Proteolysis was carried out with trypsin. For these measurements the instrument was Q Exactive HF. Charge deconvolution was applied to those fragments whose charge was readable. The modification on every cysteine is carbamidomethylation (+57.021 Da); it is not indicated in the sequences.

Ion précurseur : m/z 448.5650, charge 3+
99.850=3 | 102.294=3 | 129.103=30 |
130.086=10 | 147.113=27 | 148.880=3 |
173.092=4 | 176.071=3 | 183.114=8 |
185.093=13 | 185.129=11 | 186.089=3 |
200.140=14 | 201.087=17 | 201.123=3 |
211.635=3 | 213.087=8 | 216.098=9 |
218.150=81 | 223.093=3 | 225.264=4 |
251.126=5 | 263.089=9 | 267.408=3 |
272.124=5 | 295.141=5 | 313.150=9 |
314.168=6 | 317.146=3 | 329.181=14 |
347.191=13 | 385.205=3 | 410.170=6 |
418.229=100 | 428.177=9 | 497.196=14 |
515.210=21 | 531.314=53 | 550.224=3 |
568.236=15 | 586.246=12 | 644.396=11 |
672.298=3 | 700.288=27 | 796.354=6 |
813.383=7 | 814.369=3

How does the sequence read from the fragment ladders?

Taking the precursor at m/z 448.5650 with its charge of 3+, we get a neutral mass of 1342.673 Da.

For the y series, read from the C-terminus and start from water plus a proton (19.018):
y1 147.113: +128.095 = K
y2 218.150: +71.037 = A
y3 347.191: +129.041 = E
y4 418.229: +71.038 = A
y5 531.314: +113.085 = L/I
y6 644.396: +113.082 = L/I
End of the y ladder to MH+: 699.28 = a gap, not read here

The b-ion series, read from the N-terminus, with a start of 1.007 (one proton):
b2 213.087: +212.080 = a gap that could be D + P
b4 428.177: +215.090 = a gap that could be N + T, or Q + S
b5 515.210: +87.033 = S
b6 586.246: +71.036 = A
b7 700.288: +114.042 = N

These singly charged ions give only part of the sequence: <gap 212.080><gap 215.090>SANLLAEAK. Mass does not tell L from I, so L stands for either.

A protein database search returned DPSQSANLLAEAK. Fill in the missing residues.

DP weighs 212.080, for the gap of 212.080.
SQ weighs 215.091, for the gap of 215.090.
Its calculated mass is 1342.673 Da, and the precursor gives 1342.673.

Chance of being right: 99%
Peak labels:
y1-H2O: 129.103
y1-NH3: 130.086
y1: 147.113
int(AE-CO): 173.092
a2: 185.093
int(LA): 185.129
int(AN): 186.089
y2-H2O: 200.140
int(AE): 201.087
y2-NH3: 201.123
b2: 213.087
int(SQ): 216.098
y2: 218.150
a3: 272.124
int(PSQ-H2O): 295.141
int(PSQ): 313.150
int(LAE): 314.168
y3-H2O: 329.181
y3: 347.191
int(LAEA): 385.205
b4-H2O: 410.170
y4: 418.229
b4: 428.177
b5-H2O: 497.196
b5: 515.210
y5: 531.314
b6-H2O: 568.236
b6: 586.246
y6: 644.396
a7: 672.298
b7: 700.288
b8-NH3: 796.354